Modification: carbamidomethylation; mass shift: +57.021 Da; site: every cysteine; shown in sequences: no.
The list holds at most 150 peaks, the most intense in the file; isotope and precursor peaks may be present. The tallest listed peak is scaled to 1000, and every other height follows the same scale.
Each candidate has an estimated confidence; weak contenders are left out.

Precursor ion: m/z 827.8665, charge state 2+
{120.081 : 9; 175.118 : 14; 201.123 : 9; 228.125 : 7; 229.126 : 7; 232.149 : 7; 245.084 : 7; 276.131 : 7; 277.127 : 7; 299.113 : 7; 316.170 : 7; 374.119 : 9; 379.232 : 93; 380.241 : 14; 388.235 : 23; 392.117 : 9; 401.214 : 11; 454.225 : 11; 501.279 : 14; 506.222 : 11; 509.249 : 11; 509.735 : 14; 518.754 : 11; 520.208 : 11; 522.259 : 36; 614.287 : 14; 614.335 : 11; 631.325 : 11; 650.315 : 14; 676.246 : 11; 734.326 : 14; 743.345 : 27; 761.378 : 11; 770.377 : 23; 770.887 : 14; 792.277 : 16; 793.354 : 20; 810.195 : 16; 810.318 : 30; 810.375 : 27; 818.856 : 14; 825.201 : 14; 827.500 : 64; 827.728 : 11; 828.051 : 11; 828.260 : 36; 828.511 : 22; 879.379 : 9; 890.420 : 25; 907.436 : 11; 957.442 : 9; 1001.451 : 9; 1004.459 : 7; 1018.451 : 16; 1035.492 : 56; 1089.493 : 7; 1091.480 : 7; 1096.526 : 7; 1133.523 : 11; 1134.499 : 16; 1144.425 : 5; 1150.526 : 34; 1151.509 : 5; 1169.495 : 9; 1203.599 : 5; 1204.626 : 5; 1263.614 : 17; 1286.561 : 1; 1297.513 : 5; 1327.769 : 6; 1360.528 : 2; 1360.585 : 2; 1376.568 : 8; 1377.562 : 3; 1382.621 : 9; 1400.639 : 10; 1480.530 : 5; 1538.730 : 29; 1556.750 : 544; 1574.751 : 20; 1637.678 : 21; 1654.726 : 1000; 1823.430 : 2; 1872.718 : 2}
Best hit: [-17.0265]-QLS[+79.9663]IDQFENEGRR, 90%
Modifications: cyclisation to pyroglutamate on the N-terminus and phosphorylation on S3
Measured neutral mass: 1653.718 Da
Order not shown by the fragments: Q1-S3, F7-E8, N9-E10, G11-R12
Annotation:
ion	m/z
F immonium	120.081
y1	175.118
y3	388.235
b3	392.117
y7^2+	454.225
y8-H2O^2+	509.249
y8-NH3^2+	509.735
b5-H3PO4	522.259
y5-NH3	614.287
y5	631.325
b6-H3PO4	650.315
y6-NH3	743.345
parent-H2O^2+	818.856
y7-NH3	890.420
y7	907.436
y8-NH3	1018.451
y8	1035.492
y9	1150.526
b10-H3PO4	1169.495
y10	1263.614
b12-H3PO4	1382.621
parent	1654.726

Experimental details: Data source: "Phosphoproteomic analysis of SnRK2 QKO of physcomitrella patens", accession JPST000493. The study looks for phosphoproteins that act downstream of SnRK2 protein kinases in abscisic acid (ABA) signalling in the moss Physcomitrella patens. Phosphoproteomes of a SnRK2 quadruple knockout mutant were measured by label-free LC-MS/MS, presumably alongside wild type. Conditions of this sample: organism: Physcomitrella patens. Digestion of the proteins employed trypsin. Data were collected on TripleTOF 5600.